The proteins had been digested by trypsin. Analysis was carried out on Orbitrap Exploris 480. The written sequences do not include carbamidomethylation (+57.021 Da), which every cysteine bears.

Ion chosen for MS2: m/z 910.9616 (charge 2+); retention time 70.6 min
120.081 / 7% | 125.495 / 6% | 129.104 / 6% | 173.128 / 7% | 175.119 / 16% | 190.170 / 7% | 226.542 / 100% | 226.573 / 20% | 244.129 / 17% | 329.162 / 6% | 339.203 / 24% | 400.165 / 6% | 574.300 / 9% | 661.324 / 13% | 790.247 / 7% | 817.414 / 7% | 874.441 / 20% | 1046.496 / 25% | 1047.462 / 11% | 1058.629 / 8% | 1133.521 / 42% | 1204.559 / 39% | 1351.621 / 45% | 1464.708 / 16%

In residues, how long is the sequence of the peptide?
A total of 19 residues.

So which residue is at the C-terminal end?
R = arginine.

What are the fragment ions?
175.119 y1 +R
574.300 y5
661.324 y6 +S
817.414 y8 +GV
874.441 y9 +G
1046.496 y11 +GD
1133.521 y12 +S
1204.559 y13 +A
1351.621 y14 +F
1464.708 y15 +L
244.129 b3 +GVS
339.203 b4-H2O
129.104 a2
120.081 imm. F

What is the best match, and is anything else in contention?
GVSILFASGDGGVSGVQDR (firm, 99%)

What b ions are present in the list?
b3.

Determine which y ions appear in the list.
y1, y5, y6, y8, y9, y11, y12, y13, y14 and y15.

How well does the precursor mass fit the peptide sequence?
Using the theoretical m/z of 910.9605, one obtains an error of +1.2 ppm.

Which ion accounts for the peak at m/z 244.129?
The peak at m/z 244.129 comes from b3, that is, the first 3 residues (GVS), charge 1+.